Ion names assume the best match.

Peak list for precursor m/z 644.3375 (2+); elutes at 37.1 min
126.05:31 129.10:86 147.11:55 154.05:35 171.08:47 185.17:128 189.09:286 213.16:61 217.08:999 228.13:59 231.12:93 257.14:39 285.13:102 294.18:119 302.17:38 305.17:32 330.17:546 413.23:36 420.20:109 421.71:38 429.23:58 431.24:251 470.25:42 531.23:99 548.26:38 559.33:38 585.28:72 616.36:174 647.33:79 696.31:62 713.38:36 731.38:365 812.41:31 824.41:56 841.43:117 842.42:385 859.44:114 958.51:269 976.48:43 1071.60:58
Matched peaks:
147.11 y1
294.18 y2
431.24 y3
559.33 y4
616.36 y5
731.38 y6
859.44 y7
958.51 y8
1071.60 y9
217.08 b2
330.17 b3
429.23 b4
129.10 y1-H2O
413.23 y3-H2O
842.42 y7-NH3
421.71 y7-NH3^2
976.48 b9-H2O
189.09 a2
302.17 a3
185.17 int IV-CO
213.16 int IV
228.13 int VQ
257.14 int HF-CO
285.13 int HF
470.25 int GKHF
Candidate peptides: {"SEIVQN(+0.98)GKHFK": "99%"}
Monoisotopic mass: 1286.6619 Da; Error: -1.1 ppm; Matched intensity: 82%; Species: Homo sapiens; Measured neutral mass: 1286.660 Da; Stretches of unproven order: S1-E2

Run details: The analysed material came from Homo sapiens. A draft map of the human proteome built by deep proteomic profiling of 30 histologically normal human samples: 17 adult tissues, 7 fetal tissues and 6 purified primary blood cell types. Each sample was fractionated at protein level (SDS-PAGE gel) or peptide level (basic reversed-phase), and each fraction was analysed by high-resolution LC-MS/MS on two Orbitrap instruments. The sample: clinical group: histologically normal; time: fetal; material: liver; extract: basic reversed-phase peptide fractionation; method: basic reversed-phase fractionation, LTQ Orbitrap Elite; fraction: 15. Frag. method: HCD.